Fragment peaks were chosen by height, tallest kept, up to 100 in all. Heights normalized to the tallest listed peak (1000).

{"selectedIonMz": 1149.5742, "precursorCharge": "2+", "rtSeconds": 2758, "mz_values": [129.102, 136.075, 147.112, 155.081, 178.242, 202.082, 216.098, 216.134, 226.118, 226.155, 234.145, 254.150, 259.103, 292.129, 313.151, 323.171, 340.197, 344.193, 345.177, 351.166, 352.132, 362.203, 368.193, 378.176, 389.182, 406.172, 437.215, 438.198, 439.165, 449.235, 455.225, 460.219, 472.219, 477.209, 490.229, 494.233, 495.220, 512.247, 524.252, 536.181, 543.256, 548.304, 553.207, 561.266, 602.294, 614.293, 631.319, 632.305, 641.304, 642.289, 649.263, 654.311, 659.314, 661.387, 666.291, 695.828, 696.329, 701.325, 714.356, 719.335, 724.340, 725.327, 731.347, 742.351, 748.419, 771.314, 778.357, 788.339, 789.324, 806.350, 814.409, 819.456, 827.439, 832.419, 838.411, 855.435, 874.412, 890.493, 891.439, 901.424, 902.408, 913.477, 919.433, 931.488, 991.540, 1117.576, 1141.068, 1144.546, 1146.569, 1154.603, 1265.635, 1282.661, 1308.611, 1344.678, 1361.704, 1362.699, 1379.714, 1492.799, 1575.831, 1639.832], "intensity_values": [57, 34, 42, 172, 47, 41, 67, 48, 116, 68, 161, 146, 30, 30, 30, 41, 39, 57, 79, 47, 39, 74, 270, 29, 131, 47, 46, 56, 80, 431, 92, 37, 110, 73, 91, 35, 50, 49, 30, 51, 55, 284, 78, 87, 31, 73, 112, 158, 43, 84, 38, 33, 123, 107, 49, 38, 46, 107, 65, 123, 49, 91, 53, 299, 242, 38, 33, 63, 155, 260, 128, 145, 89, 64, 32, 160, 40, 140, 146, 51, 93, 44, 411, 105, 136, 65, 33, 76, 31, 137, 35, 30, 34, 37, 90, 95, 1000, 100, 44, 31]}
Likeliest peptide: PGVNSGFM(+15.99)IPQYTAASIVSQSK (prob. 99%)
PTMs: oxidation on M8
Chemical formula: C101H160N26O33S
Calculated monoisotopic mass: 2297.1362 Da
Precursor mass error: -1.0 ppm
Matched intensity: 79%
Peak annotations: 129.10 is y1-H2O | 136.08 is immonium Y | 147.11 is y1 | 155.08 is b2 | 202.08 is internal NS | 216.10 is internal SQ | 216.13 is y2-H2O | 226.12 is internal PQ | 226.16 is a3 | 234.15 is y2 | 254.15 is b3 | 259.10 is internal NSG | 292.13 is internal QY | 340.20 is a4 | 344.19 is y3-H2O | 345.18 is y3-NH3 | 351.17 is b4-NH3 | 352.13 is internal GFM(+15.99) | 362.20 is y3 | 368.19 is b4 | 389.18 is internal PQY | 406.17 is internal NSGF | 437.22 is b5-H2O | 438.20 is b5-NH3 | 439.17 is internal SGFM(+15.99) | 449.24 is y4 | 455.23 is b5 | 490.23 is internal PQYT | 494.23 is b6-H2O | 495.22 is b6-NH3 | 512.25 is b6 | 548.30 is y5 | 561.27 is internal PQYTA | 631.32 is a7 | 632.31 is internal PQYTAA | 641.30 is b7-H2O | 642.29 is b7-NH3 | 659.31 is b7 | 661.39 is y6 | 742.35 is b8-CH4SO | 748.42 is y7 | 778.36 is a8 | 788.34 is b8-H2O | 789.32 is b8-NH3 | 806.35 is b8 | 819.46 is y8 | 855.44 is b9-CH4SO | 890.49 is y9 | 891.44 is a9 | 901.42 is b9-H2O | 902.41 is b9-NH3 | 919.43 is b9 | 991.54 is y10 | 1117.58 is precursor-CH4SO^2 | 1141.07 is precursor-NH3^2 | 1144.55 is b11 | 1154.60 is y11 | 1265.64 is y12-NH3 | 1282.66 is y12 | 1361.70 is y13-H2O | 1362.70 is y13-NH3 | 1379.71 is y13 | 1492.80 is y14 | 1575.83 is y15-CH4SO | 1639.83 is y15

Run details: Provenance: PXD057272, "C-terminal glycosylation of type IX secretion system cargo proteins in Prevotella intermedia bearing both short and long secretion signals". The sample was taken from Prevotella intermedia ATCC 25611 = DSM 20706. Digestion of the proteins employed trypsin. These spectra were measured on Orbitrap Fusion Lumos.